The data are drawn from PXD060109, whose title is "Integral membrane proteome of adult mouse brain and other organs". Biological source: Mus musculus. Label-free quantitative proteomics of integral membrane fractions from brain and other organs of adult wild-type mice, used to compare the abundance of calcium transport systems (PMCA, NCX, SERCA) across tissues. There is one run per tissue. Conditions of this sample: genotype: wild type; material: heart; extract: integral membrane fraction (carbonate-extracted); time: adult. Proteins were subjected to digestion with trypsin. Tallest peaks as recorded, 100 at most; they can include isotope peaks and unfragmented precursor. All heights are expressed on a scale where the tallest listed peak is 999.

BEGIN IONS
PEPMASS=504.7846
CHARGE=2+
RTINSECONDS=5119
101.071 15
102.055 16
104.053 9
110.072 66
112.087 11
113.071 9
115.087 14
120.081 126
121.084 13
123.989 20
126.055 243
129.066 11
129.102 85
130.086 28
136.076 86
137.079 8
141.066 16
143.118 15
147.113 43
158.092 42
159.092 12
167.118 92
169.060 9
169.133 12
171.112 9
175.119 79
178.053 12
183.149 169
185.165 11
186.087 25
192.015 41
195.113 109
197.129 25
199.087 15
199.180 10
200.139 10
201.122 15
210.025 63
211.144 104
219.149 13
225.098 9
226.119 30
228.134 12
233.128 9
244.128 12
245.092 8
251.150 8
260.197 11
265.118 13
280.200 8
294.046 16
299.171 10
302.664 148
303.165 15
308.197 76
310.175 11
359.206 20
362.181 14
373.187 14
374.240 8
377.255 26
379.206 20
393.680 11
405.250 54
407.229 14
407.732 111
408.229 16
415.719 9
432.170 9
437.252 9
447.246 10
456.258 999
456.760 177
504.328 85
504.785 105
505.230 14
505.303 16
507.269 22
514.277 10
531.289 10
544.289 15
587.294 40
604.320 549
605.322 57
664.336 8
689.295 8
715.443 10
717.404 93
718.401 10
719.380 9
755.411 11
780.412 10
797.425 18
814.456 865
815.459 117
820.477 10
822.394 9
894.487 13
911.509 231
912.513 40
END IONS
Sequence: PPPLPQFGR
Confidence: confident, 99%
Theoretical neutral mass: 1007.5553 Da; Mass error: -0.6 ppm; Matched intensity: 77%; Backbone bonds with an ion: 7 of 8; Taxon: Mus musculus; Stretches of unproven order: F7-G8
Fragment matches:
101.071 imm(Q)
112.087 imm(R-NH3)
120.081 imm(F)
121.084 imm(F) 13C
158.092 y1-NH3+
167.118 a2+
175.119 y1+
183.149 int(PL-CO)
195.113 b2+
211.144 int(PL)
226.119 int(PQ)
302.664 y5++
303.165 y5++ 13C
308.197 int(PPL)
359.206 y6++
362.181 y3-NH3+
373.187 int(PQF)
377.255 a4+
379.206 y3+
405.250 b4+
407.732 y7++
456.258 y8++
456.760 y8++ 13C
504.785 precursor++
507.269 y4+
587.294 y5-NH3+
604.320 y5+
605.322 y5+ 13C
717.404 y6+
718.401 y6+ 13C
797.425 y7-NH3+
814.456 y7+
815.459 y7+ 13C
894.487 y8-NH3+
911.509 y8+
912.513 y8+ 13C